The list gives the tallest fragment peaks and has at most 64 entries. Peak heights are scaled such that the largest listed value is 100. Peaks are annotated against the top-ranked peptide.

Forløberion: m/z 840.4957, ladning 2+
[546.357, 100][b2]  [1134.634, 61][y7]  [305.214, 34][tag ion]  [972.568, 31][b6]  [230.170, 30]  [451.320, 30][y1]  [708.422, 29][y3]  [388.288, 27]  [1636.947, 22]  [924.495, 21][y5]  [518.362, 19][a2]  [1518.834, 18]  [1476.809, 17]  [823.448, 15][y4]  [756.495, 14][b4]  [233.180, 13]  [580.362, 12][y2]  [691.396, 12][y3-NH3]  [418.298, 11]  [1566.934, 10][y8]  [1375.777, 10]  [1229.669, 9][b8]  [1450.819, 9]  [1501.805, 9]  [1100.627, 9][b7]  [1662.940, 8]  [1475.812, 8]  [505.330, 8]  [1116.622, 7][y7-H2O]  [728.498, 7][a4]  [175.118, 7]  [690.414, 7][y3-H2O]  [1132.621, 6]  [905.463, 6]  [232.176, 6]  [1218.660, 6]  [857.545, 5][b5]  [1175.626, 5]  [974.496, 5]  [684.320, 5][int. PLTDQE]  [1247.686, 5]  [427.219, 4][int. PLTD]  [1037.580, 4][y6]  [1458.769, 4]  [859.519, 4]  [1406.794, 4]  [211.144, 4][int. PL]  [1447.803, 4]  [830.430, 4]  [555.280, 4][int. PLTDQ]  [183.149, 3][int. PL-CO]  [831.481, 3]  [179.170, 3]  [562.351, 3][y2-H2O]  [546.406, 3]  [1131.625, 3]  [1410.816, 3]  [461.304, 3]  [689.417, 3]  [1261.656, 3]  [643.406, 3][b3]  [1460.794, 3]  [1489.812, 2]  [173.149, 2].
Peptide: [+42.0106]-AK[+304.2071]PLTDQEK[+304.2071] (0.99)
PTMs: acetylation on the N-terminus, a TMTpro tag on K2 and a TMTpro tag on K9 | Chemical formula: C62[13C]14H128N14[15N]4O23 | Explained intensity: 62% | Backbone bonds with an ion: 8 of 8 | Measured neutral mass: 1678.977 Da

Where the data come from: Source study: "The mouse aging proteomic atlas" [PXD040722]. Sample species: Mus musculus. Conditions of this sample: strain: C57BL/6J; genotype: wild type; mixed in run: ages 6, 15, 24 and 30 months. Digestion enzyme: trypsin. Spectra were acquired on Orbitrap Fusion Lumos.